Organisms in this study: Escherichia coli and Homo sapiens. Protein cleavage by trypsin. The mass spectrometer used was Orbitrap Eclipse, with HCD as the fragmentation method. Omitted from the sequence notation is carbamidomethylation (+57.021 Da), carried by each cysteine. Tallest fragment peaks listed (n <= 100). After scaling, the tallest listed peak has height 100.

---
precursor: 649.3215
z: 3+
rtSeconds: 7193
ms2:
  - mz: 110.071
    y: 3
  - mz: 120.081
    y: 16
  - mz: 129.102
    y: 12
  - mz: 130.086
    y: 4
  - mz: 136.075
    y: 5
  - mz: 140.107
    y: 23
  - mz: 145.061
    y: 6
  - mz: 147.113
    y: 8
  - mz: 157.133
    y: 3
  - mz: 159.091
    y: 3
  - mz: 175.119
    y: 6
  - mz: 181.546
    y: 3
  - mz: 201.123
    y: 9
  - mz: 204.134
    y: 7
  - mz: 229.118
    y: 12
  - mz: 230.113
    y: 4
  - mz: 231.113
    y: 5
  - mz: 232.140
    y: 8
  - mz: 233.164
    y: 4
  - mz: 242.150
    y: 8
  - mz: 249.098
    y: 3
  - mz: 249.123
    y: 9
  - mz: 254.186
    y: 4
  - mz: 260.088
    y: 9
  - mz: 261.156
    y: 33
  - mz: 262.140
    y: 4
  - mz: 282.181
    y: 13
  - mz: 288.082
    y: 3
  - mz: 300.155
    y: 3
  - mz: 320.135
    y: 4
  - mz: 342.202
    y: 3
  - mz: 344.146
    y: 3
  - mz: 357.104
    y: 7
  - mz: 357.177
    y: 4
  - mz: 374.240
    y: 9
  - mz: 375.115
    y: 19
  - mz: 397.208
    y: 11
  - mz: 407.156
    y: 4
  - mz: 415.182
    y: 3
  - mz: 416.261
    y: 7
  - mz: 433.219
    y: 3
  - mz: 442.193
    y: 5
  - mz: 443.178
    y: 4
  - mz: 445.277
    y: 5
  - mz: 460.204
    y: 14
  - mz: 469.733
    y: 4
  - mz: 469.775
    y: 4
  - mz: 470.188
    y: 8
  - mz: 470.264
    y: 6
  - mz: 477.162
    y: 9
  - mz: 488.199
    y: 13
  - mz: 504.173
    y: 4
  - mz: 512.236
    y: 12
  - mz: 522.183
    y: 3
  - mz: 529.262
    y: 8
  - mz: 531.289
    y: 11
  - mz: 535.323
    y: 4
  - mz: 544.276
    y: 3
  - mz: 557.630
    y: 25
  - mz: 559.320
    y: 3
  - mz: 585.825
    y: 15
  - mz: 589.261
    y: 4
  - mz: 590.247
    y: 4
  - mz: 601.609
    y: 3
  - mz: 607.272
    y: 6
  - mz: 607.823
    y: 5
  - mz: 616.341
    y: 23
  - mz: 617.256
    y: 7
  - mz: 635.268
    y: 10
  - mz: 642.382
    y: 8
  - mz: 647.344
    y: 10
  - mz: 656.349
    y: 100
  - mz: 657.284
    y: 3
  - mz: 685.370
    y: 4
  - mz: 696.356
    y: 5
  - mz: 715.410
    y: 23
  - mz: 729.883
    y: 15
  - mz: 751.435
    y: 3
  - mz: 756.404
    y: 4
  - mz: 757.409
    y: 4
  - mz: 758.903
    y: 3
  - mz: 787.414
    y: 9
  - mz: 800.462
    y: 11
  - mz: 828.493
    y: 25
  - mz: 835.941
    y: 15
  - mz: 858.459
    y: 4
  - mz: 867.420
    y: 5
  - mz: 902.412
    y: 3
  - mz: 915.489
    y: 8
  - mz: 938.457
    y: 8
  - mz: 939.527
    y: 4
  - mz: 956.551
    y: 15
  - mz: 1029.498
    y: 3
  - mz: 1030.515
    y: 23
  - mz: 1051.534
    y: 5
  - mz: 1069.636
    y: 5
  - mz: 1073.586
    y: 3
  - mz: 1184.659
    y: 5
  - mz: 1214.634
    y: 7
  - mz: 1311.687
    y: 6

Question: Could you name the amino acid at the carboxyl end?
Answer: Residue: lysine (K).

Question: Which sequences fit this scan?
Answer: SGDDLFPK(prop)DDK(prop)GNAIGGK
Chance of being right: 90%

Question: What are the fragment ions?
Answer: 120.081 [Imm-F], 129.102 [y1-H2O+], 130.086 [y1-NH3+], 145.061 [b2+], 147.113 [y1+], 201.123 [internal DL-CO], 204.134 [y2+], 229.118 [internal DL], 242.150 [internal K(prop)G], 254.186 [internal PK(prop)-CO], 260.088 [b3+], 261.156 [y3+], 282.181 [internal PK(prop)], 288.082 [internal GDD], 300.155 [internal K(prop)D], 344.146 [internal DDL], 357.104 [b4-H2O+], 357.177 [internal DK(prop)G], 374.240 [y4+], 375.115 [b4+], 397.208 [internal PK(prop)D], 415.182 [internal K(prop)DD], 445.277 [y5+], 460.204 [a5+], 470.188 [b5-H2O+], 488.199 [b5+], 512.236 [internal PK(prop)DD], 544.276 [internal FPK(prop)D], 559.320 [y6+], 607.272 [a6+], 607.823 [y11++], 616.341 [y7+], 617.256 [b6-H2O+], 635.268 [b6+], 647.344 [y12-H2O++], 656.349 [y12++], 696.356 [internal PK(prop)DDK(prop)], 729.883 [y13++], 800.462 [y8+], 915.489 [y9+], 1030.515 [y10+], 1214.634 [y11+], 1311.687 [y12+]

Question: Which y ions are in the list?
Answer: y1, y2, y3, y4, y5, y6, y7, y8, y9, y10, y11, y12 and y13.

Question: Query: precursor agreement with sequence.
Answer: From the calculated m/z, 649.3216, an error of -0.1 ppm follows.

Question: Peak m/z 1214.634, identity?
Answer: m/z 1214.634: y11+, the last 11 residues (KDDKGNAIGGK), charge 1+.

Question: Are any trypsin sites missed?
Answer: None.